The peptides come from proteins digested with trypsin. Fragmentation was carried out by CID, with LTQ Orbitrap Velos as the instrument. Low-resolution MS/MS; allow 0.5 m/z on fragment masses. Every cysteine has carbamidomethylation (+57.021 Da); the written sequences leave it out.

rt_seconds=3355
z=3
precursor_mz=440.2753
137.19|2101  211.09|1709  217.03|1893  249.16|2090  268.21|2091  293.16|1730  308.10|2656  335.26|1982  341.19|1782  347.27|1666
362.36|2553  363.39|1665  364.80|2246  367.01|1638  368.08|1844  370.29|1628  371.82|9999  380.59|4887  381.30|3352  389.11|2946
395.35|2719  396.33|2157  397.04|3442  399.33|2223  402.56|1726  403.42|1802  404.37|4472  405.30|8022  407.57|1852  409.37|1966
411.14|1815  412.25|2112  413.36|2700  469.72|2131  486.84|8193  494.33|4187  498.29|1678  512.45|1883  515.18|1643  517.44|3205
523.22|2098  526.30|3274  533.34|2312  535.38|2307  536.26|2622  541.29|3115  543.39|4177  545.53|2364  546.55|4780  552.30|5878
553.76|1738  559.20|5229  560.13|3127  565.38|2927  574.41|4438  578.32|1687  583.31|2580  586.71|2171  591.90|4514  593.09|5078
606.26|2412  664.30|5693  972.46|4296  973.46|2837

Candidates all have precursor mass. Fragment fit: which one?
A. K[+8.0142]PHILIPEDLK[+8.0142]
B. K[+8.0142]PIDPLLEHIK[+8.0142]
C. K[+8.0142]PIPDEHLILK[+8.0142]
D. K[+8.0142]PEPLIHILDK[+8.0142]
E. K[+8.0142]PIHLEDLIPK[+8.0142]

C
Ion types: b and y; matched: 7 for A, 11 for B, 14 for C, 6 for D and 9 for E.

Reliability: confident, 99%
Peak labels: [(217.03, "b2-NH3"), (268.21, "y2"), (347.27, "b3"), (380.59, "y6++"), (381.30, "y3"), (413.36, "b7++"), (469.72, "b8++"), (486.84, "y8++"), (494.33, "y4"), (517.44, "b9-H2O++"), (526.30, "b9++"), (543.39, "y9++"), (559.20, "b5"), (591.90, "y10++"), (972.46, "y8"), (973.46, "y8 isotope")]